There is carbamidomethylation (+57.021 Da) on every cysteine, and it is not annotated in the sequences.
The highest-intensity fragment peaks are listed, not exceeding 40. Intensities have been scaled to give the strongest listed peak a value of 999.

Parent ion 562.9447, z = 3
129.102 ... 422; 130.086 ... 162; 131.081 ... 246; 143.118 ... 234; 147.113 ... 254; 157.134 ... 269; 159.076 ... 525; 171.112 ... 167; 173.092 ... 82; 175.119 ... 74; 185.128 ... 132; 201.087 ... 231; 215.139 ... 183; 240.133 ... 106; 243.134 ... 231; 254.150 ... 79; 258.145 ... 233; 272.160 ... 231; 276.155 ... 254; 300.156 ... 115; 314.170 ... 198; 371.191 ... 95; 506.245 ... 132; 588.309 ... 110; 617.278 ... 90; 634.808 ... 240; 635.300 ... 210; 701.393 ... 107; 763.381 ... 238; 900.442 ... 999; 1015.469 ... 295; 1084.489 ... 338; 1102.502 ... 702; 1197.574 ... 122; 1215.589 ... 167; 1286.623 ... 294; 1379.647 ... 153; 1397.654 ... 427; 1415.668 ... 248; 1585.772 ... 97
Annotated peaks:
| m/z | ion |
|---|---|
| 147.11 | y1+ |
| 276.16 | y2+ |
| 506.25 | y4+ |
| 763.38 | y6+ |
| 900.44 | y7+ |
| 1015.47 | y8+ |
| 1102.50 | y9+ |
| 1215.59 | y10+ |
| 1286.62 | y11+ |
| 1415.67 | y12+ |
| 1585.77 | y14+ |
| 159.08 | b2+ |
| 272.16 | b3+ |
| 129.10 | y1-H2O+ |
| 130.09 | y1-NH3+ |
| 258.15 | y2-H2O+ |
| 617.28 | y5-H2O+ |
| 1084.49 | y9-H2O+ |
| 1197.57 | y10-H2O+ |
| 634.81 | y11-H2O++ |
| 1397.65 | y12-H2O+ |
| 254.15 | b3-H2O+ |
| 131.08 | a2+ |
| 143.12 | internal GL-CO |
| 157.13 | internal AI-CO |
| 171.11 | internal GL |
| 173.09 | internal EA-CO |
| 185.13 | internal AI |
| 201.09 | internal EA |
| 215.14 | internal LE-CO |
| 243.13 | internal LE |
| 300.16 | internal GLE |
| 314.17 | internal LEA |
| 371.19 | internal GLEA |
Peptide call: TGLEAISN[+0.9840]HKETEEK (very high, 99%)
Formula: C70H115N19O29; Intensity explained: 92%; Bonds covered: 12 of 14; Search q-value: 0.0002; Source protein: SPARC-like protein 1 (SPARCL1, Q14515)

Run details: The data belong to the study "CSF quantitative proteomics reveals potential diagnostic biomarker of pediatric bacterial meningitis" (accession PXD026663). The biological source of the sample is Homo sapiens. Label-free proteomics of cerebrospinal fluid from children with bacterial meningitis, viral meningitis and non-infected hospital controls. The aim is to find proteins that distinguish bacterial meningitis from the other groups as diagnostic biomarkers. Sample conditions: material: cerebrospinal fluid. Digestion of the proteins employed trypsin. MS/MS acquired on Q Exactive. The peak lists were processed by MaxQuant, which moves fragments of known charge to their 1+ m/z.